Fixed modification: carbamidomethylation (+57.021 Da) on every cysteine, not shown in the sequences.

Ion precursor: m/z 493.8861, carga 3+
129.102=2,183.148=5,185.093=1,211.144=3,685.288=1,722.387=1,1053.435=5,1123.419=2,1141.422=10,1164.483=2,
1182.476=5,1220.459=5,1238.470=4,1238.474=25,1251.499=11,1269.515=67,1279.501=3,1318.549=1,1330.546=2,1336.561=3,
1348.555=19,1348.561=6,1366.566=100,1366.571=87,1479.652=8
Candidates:
1. LPSESSQFPHGQK, carrying a calcium ion in place of two protons (+37.947 Da) at an undetermined site: 0.25
Measured neutral mass: 1478.636 Da
Peak annotations:
y1-H2O 129.102
a2 183.148
internal-PS 185.093
b2 211.144
y10-H2O 1164.483
y10 1182.476
y11-H2O 1251.499
y11 1269.515
y12-H2O 1348.561
y12 1366.571
precursor 1479.652

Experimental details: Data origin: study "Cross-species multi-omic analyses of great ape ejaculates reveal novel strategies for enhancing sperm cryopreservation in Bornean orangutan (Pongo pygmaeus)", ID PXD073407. Organisms in this study: Pan troglodytes and Pongo pygmaeus. Conditions of this sample: material: seminal plasma. Digestion: trypsin. Measurements were performed with Orbitrap Fusion as the instrument.